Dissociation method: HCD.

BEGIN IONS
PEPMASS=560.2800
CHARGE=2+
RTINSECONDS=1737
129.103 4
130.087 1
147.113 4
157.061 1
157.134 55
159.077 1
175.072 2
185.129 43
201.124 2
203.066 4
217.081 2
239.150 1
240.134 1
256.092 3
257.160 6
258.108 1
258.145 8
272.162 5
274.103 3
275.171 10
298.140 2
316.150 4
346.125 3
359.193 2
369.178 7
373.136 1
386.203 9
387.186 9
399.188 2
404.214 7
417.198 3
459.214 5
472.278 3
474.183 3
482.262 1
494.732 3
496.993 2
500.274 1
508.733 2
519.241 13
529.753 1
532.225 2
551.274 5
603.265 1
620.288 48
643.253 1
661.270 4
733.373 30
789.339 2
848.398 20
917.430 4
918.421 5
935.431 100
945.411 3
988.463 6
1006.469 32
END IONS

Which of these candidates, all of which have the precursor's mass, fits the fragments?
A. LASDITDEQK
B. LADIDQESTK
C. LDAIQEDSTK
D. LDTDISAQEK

A, that is, LASDITDEQK.

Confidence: 99%
Matched peaks:
147.113: y_1 +K
275.171: y_2 +Q
404.214: y_3 +E
519.241: y_4 +D
620.288: y_5 +T
733.373: y_6 +I
848.398: y_7 +D
935.431: y_8 +S
1006.469: y_9 +A
185.129: b_2 +LA
272.162: b_3 +S
387.186: b_4 +D
500.274: b_5 +I
129.103: y_1-18
130.087: y_1-17
257.160: y_2-18
258.145: y_2-17
386.203: y_3-18
603.265: y_5-17
459.214: y_8-18^2+
988.463: y_9-18
494.732: y_9-18^2+
369.178: b_4-18
482.262: b_5-18
157.134: a_2
359.193: a_4
472.278: a_5
551.274: precursor-18^2+
159.077: int(AS)
175.072: int(SD-28)
203.066: int(SD)
217.081: int(TD)
256.092: int(ASD-18)
258.108: int(EQ)
274.103: int(ASD)
298.140: int(SDI-18)
316.150: int(SDI)
346.125: int(TDE)
373.136: int(DEQ)
417.198: int(SDIT)
474.183: int(TDEQ)